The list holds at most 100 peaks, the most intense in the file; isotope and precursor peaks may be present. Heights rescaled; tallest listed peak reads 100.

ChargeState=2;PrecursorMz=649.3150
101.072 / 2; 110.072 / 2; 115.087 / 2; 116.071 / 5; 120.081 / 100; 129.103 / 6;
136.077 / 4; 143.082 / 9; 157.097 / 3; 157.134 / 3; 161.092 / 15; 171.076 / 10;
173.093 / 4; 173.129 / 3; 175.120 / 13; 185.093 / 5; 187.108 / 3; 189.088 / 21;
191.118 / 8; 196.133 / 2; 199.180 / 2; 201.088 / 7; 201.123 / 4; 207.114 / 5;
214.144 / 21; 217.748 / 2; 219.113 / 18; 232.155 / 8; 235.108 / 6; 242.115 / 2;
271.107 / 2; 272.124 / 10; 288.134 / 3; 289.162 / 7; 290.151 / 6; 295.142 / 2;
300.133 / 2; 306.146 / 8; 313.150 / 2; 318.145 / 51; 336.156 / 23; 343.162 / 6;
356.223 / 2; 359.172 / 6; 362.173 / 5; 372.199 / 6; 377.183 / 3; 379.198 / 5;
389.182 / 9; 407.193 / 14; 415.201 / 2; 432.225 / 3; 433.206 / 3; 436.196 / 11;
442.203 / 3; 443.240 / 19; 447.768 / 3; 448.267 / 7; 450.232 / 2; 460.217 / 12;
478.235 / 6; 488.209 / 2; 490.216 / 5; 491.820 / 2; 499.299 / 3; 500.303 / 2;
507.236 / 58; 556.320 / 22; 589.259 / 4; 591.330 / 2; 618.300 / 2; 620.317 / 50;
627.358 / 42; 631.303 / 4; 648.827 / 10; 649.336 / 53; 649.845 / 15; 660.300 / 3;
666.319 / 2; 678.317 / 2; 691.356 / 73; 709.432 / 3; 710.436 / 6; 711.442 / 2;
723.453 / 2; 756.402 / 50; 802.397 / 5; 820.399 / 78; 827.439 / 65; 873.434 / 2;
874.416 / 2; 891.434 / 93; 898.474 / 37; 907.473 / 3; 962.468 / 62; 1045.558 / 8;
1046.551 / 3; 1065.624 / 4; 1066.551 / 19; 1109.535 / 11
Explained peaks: 120.081 imm(F) | 891.434 y8 | 820.399 y7 | 691.356 y6 | 827.439 y8-CH4SO | 962.468 y9 | 507.236 y4 | 318.145 b3-H2O | 620.317 y5 | 756.402 y7-CH4SO | 627.358 y6-CH4SO | 898.474 y9-CH4SO | 336.156 b3 | 556.320 y5-CH4SO | 189.088 b2 | 443.240 y4-CH4SO | 219.113 int(FA) | 161.092 a2 | 407.193 b4 | 175.120 y1 | 460.217 b5-H2O | 1109.535 y10 | 436.196 y3 | 272.124 int(AAE) | 171.076 b2-H2O | 143.082 int(AA) | 389.182 b4-H2O | 306.146 int(SFA) | 191.118 int(FA-CO) | 289.162 y2 | 201.088 int(AE) | 343.162 int(AAEA) | 235.108 int(SF) | 290.151 int(FAA) | 372.199 y3-CH4SO | 478.235 b5 | 207.114 int(SF-CO) | 802.397 y7-H2O | 490.216 y4-NH3 | 379.198 a4 | 173.093 int(AE-CO) | 589.259 b6-H2O | 288.134 int(SFA-H2O) | 660.300 b7-H2O | 377.183 int(SFAA) | 874.416 y8-NH3 | 873.434 y8-H2O | 678.317 b7 | 450.232 a5 | 115.087 int(AA-CO)
Candidates, best first:
1. TSFAAEAIAM[Oxidation]NR - 99%
Modified residues: oxidation on M10
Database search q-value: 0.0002
From protein: MAP kinase-interacting serine/threonine-protein kinase 2 (MKNK2, Q9HBH9)
Residues: 393-404
Taxon: Homo sapiens
Residues the ladder does not order: T1-S2

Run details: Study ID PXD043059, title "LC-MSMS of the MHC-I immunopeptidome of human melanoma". Sample: Homo sapiens. Sample conditions: extract: MHC class I immunoprecipitated peptides. Keep in mind that nobody digested this sample with a protease before measuring it. Data were collected on orbitrap.